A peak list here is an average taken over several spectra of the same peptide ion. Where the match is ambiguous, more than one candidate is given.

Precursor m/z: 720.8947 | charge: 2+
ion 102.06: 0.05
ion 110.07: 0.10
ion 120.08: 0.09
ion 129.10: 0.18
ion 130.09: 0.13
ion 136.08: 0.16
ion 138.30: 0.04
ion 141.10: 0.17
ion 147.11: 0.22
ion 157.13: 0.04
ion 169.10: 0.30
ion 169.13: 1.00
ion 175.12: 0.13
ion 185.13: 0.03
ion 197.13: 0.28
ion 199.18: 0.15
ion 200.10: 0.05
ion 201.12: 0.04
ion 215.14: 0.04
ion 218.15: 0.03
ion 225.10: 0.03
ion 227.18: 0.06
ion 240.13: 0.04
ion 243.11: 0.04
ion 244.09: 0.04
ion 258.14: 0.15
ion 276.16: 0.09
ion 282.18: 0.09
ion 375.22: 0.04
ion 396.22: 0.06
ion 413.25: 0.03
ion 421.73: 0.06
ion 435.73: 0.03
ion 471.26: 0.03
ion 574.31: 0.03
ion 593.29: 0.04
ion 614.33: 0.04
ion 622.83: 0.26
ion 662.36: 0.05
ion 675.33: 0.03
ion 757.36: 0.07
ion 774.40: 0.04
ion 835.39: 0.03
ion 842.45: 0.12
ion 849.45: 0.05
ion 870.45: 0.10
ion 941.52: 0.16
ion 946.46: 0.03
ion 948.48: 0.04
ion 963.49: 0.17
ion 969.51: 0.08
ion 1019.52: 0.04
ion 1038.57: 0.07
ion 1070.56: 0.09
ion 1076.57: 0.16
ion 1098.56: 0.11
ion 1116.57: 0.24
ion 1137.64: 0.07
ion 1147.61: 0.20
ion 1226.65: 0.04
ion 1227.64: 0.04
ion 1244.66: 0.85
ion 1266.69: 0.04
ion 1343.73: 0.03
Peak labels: y1 +K-[+21.9819] = 169.10, y8 = 849.45, y9 +N = 963.49, y10 +L = 1076.57, y11 +A = 1147.61, y11++ = 574.31, y12 +P = 1244.66, y12++ = 622.83, y13 +V = 1343.73, b2 +PV = 197.13, y9-NH3 = 946.46, y12-H2O = 1226.65, y12-NH3 = 1227.64, y12-NH3++ = 614.33, a2 = 169.13, internal-AL-CO = 157.13, internal-AL = 185.13, internal-NQ = 243.11, internal-PAL = 282.18, internal-PALN = 396.22, Imm-E = 102.06
Rank 1: PVPALNQPGGIVEK + a sodium ion in place of a proton (+21.982 Da) (site open), probability 99%
Protein match: Large ribosomal subunit protein uL24 (rplX, P60624) | Protein positions: 48-61

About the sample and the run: The sample material stems from Escherichia coli. The data were collected using HCD fragmentation.